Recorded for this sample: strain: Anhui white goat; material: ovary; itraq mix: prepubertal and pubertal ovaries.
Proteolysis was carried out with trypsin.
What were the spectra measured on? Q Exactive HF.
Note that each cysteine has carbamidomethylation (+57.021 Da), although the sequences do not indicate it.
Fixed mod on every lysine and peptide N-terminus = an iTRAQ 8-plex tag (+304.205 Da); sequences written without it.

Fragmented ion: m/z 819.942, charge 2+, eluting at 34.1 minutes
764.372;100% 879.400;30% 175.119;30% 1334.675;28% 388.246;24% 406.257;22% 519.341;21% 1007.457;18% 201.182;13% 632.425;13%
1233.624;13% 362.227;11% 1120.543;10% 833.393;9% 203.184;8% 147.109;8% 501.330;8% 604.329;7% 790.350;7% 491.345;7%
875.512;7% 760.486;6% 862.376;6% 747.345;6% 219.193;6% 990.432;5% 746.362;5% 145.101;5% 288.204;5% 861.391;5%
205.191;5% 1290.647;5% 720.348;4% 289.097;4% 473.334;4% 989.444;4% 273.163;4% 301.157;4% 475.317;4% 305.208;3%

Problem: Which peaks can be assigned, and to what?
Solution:
| m/z | ion |
|---|---|
| 175.119 | y1 +R |
| 288.204 | y2 +I |
| 764.372 | y7 |
| 879.400 | y8 +N(deam) |
| 1007.457 | y9 +Q |
| 1120.543 | y10 +I |
| 1233.624 | y11 +L |
| 406.257 | b1 +T |
| 519.341 | b2 +L |
| 632.425 | b3 +I |
| 760.486 | b4 +Q |
| 875.512 | b5 +N(deam) |
| 746.362 | y7-18 |
| 747.345 | y7-17 |
| 861.391 | y8-18 |
| 862.376 | y8-17 |
| 989.444 | y9-18 |
| 990.432 | y9-17 |
| 501.330 | b2-18 |
| 491.345 | a2 |
| 289.097 | int(CGA) |

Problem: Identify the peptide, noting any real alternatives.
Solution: TLIQN(deam)CGASTIR
Confidence in the match: 99%

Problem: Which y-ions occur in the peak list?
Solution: y1, y2, y7, y8, y9, y10 and y11.

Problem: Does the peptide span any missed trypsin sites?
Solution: No, none.

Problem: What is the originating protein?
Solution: T-complex protein 1 subunit gamma (CCT3, A0A452E968), residues 450 to 461; number of other genes with the same peptide: 2.

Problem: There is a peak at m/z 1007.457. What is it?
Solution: Identity of m/z 1007.457: y9 - the last 9 residues (QNCGASTIR), charge 1+.